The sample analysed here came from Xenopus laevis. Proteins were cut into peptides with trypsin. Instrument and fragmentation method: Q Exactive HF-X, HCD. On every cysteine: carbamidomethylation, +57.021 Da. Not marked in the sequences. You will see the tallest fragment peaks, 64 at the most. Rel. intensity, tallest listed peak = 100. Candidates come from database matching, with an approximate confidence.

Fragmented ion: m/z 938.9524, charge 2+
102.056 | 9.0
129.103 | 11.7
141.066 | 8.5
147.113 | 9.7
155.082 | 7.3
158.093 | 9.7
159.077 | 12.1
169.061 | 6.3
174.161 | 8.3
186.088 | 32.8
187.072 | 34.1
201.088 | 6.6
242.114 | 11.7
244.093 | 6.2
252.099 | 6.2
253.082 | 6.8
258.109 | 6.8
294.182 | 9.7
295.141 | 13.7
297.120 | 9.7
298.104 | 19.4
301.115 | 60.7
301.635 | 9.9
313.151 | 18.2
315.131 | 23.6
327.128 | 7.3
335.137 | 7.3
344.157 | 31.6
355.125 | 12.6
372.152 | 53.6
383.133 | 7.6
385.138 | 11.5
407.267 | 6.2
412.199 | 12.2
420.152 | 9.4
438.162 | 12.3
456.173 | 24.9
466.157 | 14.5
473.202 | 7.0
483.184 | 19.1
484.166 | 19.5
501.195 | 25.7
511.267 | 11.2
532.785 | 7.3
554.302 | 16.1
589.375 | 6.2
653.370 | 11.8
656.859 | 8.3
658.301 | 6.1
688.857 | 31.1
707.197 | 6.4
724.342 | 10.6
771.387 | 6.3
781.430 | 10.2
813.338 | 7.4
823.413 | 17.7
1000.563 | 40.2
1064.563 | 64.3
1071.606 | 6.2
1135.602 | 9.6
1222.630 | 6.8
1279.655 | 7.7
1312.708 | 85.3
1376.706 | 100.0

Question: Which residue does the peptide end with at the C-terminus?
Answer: Residue: lysine (K).

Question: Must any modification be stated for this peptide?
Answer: The answer is yes: oxidation on M14.

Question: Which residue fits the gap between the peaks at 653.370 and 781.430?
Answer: Peak-to-peak difference 128.060; matches glutamine (Q), residue mass 128.059.

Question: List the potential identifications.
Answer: GENAEPGSAPWQVM[Oxidation]LFK, confident, 99%

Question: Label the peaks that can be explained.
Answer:
* 147.11 = y1
* 294.18 = y2
* 407.27 = y3
* 554.30 = y4
* 653.37 = y5
* 781.43 = y6
* 1064.56 = y8
* 532.79 = y8 2+
* 1135.60 = y9
* 1222.63 = y10
* 1279.66 = y11
* 1376.71 = y12
* 688.86 = y12 2+
* 187.07 = b2
* 301.12 = b3
* 372.15 = b4
* 501.20 = b5
* 813.34 = b9
* 129.10 = y1-H2O
* 589.38 = y5-CH4SO
* 1000.56 = y8-CH4SO
* 1071.61 = y9-CH4SO
* 1312.71 = y12-CH4SO
* 656.86 = y12-CH4SO 2+
* 169.06 = b2-H2O
* 355.13 = b4-NH3
* 483.18 = b5-H2O
* 484.17 = b5-NH3
* 159.08 = a2
* 344.16 = a4
* 473.20 = a5
* 155.08 = internal-PG
* 158.09 = internal-NA-CO
* 186.09 = internal-NA
* 201.09 = internal-AE
* 242.11 = internal-PGS
* 244.09 = internal-EN
* 297.12 = internal-ENA-H2O
* 313.15 = internal-PGSA
* 315.13 = internal-ENA
* 412.20 = internal-PWQ
* 511.27 = internal-PWQV
* 658.30 = internal-PWQVM[Oxidation]
* 771.39 = internal-PWQVM[Oxidation]L
* 102.06 = E immonium

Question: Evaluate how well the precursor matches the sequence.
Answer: Using the theoretical m/z of 938.9485, one obtains an error of +4.1 ppm.

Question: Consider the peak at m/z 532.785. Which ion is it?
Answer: m/z 532.785 = y8 2+; the last 8 residues (PWQVMLFK), charge 2+.

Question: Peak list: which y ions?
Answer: y1, y2, y3, y4, y5, y6, y8, y9, y10, y11 and y12.